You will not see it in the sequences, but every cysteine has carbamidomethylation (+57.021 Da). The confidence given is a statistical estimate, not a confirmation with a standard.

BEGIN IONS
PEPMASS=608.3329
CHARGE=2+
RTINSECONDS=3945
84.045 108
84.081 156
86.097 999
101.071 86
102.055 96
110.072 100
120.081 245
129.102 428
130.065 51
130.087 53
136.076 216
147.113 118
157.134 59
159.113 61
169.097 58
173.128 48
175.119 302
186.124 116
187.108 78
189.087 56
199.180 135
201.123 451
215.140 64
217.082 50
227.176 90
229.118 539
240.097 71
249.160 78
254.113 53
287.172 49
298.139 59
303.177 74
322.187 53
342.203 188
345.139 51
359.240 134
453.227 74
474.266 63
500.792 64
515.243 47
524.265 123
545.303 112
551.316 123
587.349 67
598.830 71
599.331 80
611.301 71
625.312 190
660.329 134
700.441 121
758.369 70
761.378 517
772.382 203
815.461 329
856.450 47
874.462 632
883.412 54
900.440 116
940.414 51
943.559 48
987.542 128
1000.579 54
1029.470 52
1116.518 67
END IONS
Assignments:
mz,ion
175.119,y1 +R
545.303,y4 +EQL
660.329,y5 +D
761.378,y6 +T
874.462,y7 +L
987.542,y8 +I
229.118,b2 +DL
342.203,b3 +I
856.450,y7-H2O
201.123,a2
599.331,parent-H2O(2+)
189.087,TD-CO internal
199.180,LI-CO internal
215.140,LT internal
217.082,TD internal
227.176,LI internal
84.045,immonium E-H2O
86.097,immonium L/I
101.071,immonium Q
102.055,immonium E
ID: DLILTDEQLR
Chance of being right: 99%
PTMs: none
Elemental formula: C52H90N14O19
Calculated mass: 1214.6507 Da
Precursor mass error: +0.5 ppm
Explained intensity: 52%
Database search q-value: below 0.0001
Observed mass: 1214.651 Da
Order taken from the database: D1-L2, E7-L9

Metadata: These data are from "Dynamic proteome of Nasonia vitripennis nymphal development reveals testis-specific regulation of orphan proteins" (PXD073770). Sample species: Nasonia vitripennis. Proteolytic enzyme: trypsin. Analysis was carried out on Q Exactive HF.